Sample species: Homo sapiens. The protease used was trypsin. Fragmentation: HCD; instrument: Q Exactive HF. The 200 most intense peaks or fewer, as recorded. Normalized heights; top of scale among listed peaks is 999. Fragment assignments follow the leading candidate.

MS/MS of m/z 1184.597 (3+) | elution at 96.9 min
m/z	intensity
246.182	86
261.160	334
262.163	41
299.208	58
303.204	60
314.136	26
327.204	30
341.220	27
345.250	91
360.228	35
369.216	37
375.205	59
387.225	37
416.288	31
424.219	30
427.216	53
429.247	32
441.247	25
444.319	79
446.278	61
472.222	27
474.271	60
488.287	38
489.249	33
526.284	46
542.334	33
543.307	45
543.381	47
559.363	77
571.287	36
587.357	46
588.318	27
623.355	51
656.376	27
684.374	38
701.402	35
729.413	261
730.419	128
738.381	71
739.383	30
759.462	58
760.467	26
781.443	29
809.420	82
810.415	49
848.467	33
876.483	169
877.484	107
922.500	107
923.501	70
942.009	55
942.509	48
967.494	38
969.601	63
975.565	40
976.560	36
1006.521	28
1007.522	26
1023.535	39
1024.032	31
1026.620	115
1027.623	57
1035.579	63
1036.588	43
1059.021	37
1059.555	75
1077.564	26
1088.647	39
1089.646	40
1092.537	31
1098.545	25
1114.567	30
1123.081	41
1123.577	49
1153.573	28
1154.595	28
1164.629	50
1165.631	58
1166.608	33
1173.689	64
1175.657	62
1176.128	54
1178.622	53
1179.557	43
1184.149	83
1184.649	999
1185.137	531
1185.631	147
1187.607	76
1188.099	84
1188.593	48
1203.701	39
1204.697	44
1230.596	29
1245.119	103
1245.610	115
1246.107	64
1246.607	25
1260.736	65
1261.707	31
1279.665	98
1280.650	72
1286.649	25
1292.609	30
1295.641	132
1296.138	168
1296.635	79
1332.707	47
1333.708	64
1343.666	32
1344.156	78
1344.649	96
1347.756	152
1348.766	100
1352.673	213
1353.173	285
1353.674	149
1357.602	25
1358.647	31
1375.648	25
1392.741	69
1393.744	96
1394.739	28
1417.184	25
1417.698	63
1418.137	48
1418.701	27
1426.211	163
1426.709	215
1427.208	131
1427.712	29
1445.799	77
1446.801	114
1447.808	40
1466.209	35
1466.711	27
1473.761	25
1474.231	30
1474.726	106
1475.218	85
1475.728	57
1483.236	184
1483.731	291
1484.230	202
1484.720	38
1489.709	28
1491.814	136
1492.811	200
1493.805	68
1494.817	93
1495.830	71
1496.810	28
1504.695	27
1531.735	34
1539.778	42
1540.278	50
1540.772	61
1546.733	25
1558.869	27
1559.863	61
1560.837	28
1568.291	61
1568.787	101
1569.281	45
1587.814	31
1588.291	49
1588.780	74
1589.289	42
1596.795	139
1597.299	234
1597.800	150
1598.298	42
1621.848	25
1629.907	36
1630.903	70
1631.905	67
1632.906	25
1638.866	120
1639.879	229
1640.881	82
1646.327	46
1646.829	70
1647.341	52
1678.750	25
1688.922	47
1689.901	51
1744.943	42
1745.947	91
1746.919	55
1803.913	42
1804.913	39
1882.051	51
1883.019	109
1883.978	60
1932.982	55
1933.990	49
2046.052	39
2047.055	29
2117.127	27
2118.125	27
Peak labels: y2 246.182, y3 345.250, y4 444.319, y5 543.381, y7 759.462, y9 969.601, y10 1026.620, y11 1173.689, y12 1260.736, y13 1347.756, y14 1494.817, y15 1688.922, y16 1803.913, y17 1932.982, y18 2046.052, y18++ 1023.535, y19 2117.127, y20++ 1123.081, y21++ 1187.607, y22++ 1245.119, y23++ 1295.641, y24++ 1352.673, y25++ 1426.211, y26++ 1483.236, y27++ 1539.778, y28++ 1568.291, y29++ 1596.795, y30++ 1646.327, b2 261.160, b3 360.228, b5 474.271, b6 587.357, b7 701.402, b8 848.467, y20-NH3++ 1114.567, y23-H2O++ 1286.649, y24-H2O++ 1343.666, y24-NH3++ 1344.156, y25-H2O++ 1417.184, y26-H2O++ 1474.231, y26-NH3++ 1474.726, y29-NH3++ 1588.291, b7-NH3 684.374, b13-H2O 1417.698, b14-NH3 1489.709, a5 446.278, a6 559.363, internal VGGL 327.204, internal LNF 375.205, internal LNFN 489.249, b2 isotope 262.163, y7 isotope 760.467, y18++ isotope 1024.032, y10 isotope 1027.623, y20++ isotope 1123.577, y21++ isotope 1188.099, y21++ 2nd isotope 1188.593, y22++ isotope 1245.610, y22++ 2nd isotope 1246.107, y22++ 3rd isotope 1246.607, y23++ isotope 1296.138, y23++ 2nd isotope 1296.635, y24-NH3++ isotope 1344.649, y13 isotope 1348.766, y24++ isotope 1353.173, y24++ 2nd isotope 1353.674, b13-H2O isotope 1418.701, y25++ isotope 1426.709, y25++ 2nd isotope 1427.208, y25++ 3rd isotope 1427.712, y26-NH3++ isotope 1475.218, y26-NH3++ 2nd isotope 1475.728, y26++ isotope 1483.731, y26++ 2nd isotope 1484.230, y26++ 3rd isotope 1484.720, y14 isotope 1495.830, y27++ isotope 1540.278, y27++ 2nd isotope 1540.772, y28++ isotope 1568.787, y28++ 2nd isotope 1569.281, y29-NH3++ isotope 1588.780, y29-NH3++ 2nd isotope 1589.289, y29++ isotope 1597.299, y29++ 2nd isotope 1597.800, y29++ 3rd isotope 1598.298, y30++ isotope 1646.829, y30++ 2nd isotope 1647.341, y16 isotope 1804.913, y17 isotope 1933.990, y18 isotope 2047.055, y19 isotope 2118.125
Proposed sequence: LFVGGLNFNTDEQALEDH[+57.0215]FSSFGPISEVVVVK [tentative, 55%] or LFVGGLNFNTDEQALE[+57.0215]DHFSSFGPISEVVVVK [speculative, 25%] or LFVGGLNFNTDEQALED[+57.0215]HFSSFGPISEVVVVK [speculative, 5%]
Localization is not certain.
Protein: RNA-binding protein 3 (RBM3, P98179); Location: 8-39; Precursor neutral mass: 3550.769 Da